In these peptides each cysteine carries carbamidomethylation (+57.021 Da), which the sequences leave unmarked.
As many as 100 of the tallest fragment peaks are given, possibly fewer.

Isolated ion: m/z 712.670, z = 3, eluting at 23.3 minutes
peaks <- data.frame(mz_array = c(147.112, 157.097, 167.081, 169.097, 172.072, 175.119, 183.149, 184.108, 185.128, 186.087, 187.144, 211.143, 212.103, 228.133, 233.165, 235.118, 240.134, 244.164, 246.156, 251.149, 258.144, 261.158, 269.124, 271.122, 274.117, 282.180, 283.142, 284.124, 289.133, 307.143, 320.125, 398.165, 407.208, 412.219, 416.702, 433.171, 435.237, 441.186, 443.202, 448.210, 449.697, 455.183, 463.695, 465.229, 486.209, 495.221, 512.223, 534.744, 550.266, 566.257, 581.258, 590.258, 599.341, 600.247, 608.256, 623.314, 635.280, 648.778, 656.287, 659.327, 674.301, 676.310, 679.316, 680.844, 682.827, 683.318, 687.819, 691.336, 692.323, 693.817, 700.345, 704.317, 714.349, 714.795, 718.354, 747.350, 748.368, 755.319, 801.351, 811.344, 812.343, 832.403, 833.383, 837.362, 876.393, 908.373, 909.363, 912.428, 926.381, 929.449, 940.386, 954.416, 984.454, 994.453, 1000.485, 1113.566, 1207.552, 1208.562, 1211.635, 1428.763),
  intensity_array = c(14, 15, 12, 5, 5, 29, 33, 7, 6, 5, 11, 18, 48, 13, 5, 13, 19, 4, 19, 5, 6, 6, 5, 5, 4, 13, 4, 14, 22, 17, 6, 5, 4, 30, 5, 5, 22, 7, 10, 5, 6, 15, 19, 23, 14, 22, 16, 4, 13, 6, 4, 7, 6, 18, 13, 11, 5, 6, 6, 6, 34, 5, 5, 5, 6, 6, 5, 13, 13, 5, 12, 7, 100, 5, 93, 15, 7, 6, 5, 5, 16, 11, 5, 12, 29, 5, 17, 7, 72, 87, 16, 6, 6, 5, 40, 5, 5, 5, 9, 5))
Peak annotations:
| m/z | ion |
|---|---|
| 147.112 | y(1) |
| 169.097 | int(AP) |
| 172.072 | int(GN) |
| 183.149 | int(PL-CO) |
| 184.108 | int(NP-CO) |
| 185.128 | int(LA) |
| 211.143 | int(PL) |
| 212.103 | int(NP) |
| 269.124 | int(GNP) |
| 271.122 | b(2)-H2O |
| 282.180 | int(PLA) |
| 283.142 | int(APN) |
| 284.124 | int(PAD) |
| 289.133 | b(2) |
| 307.143 | y(2) |
| 320.125 | int(DGF) |
| 398.165 | b(7)-NH3^2 |
| 412.219 | int(PADK) |
| 416.702 | y(7)^2 |
| 435.237 | y(3) |
| 455.183 | b(8)-NH3^2 |
| 463.695 | b(8)^2 |
| 465.229 | y(8)^2 |
| 495.221 | int(PNPAD) |
| 512.223 | b(9)^2 |
| 550.266 | y(4) |
| 608.256 | b(5) |
| 623.314 | int(PNPADK) |
| 659.327 | y(18)^3 |
| 682.827 | y(13)-NH3^2 |
| 700.345 | y(6)-H2O |
| 718.354 | y(6) |
| 755.319 | b(6) |
| 812.343 | b(7) |
| 832.403 | y(7) |
| 908.373 | b(8)-H2O |
| 909.363 | b(8)-NH3 |
| 912.428 | y(8)-NH3 |
| 926.381 | b(8) |
| 929.449 | y(8) |
| 1000.485 | y(9) |
| 1113.566 | y(10) |
| 1207.552 | b(11) |
| 1208.562 | b(11) iso1 |
Best candidate: CKDGFFGNPLAPNPADKCK - confident, 99%
Formula: C93H142N26O28S2
Monoisotopic mass: 2134.9928 Da
Order not fixed by the main ion series: D3-F5, P14-A15

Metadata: Sample source (organism): Homo sapiens. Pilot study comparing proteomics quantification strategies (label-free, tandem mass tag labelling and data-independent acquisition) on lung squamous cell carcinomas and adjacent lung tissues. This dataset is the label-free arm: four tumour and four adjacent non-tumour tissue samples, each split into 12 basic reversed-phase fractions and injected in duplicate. Experimental condition: material: lung tissue; clinical group: lung squamous cell carcinoma tumor; method: label-free LC-MS/MS, Q Exactive, basic reversed-phase fractionation; fraction: bRPLC fraction 12. enzyme=trypsin. The method of fragmentation was HCD.